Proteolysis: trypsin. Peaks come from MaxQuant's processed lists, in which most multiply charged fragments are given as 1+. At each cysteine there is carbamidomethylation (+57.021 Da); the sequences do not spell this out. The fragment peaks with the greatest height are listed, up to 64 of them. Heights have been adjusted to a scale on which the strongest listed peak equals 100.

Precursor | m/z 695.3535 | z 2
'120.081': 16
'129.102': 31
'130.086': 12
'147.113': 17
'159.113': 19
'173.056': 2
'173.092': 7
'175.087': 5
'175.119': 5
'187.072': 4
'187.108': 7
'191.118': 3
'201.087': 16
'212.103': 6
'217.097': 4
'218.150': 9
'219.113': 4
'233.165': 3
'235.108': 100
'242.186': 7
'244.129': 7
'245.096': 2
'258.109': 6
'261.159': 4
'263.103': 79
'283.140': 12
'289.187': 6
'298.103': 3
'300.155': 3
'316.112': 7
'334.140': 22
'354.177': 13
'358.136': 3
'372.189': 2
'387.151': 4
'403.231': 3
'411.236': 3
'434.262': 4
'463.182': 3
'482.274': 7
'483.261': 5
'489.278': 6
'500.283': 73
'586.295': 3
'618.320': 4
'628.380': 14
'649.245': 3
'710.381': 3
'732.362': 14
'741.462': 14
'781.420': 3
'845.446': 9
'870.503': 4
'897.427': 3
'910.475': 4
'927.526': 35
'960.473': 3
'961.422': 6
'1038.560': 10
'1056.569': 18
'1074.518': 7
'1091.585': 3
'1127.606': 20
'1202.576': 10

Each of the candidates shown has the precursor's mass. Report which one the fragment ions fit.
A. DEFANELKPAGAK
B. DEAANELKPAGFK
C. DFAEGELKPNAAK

Candidate C. Matched b and y ions by option: 4 for A, 3 for B and 15 for C.

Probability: 0.99
Fragment annotation:
235.11	a2
263.10	b2
500.28	y5
927.53	y9
129.10	y1-H2O
334.14	b3
1127.61	y11
1056.57	y10
147.11	y1
201.09	internal AE
120.08	immonium F
628.38	y6
741.46	y7
354.18	internal PNAA
283.14	internal PNA
130.09	y1-NH3
1038.56	y10-H2O
218.15	y2
242.19	internal LK
316.11	internal EGE
173.09	internal AE-CO
289.19	y3
258.11	internal AEG
212.10	internal PN
483.26	y5-NH3
187.07	internal EG
387.15	internal AEGE
870.50	y8
219.11	internal FA
298.10	internal EGE-H2O
649.25	b6
300.16	internal GEL
403.23	y4
191.12	internal FA-CO
411.24	internal KPNA
463.18	b4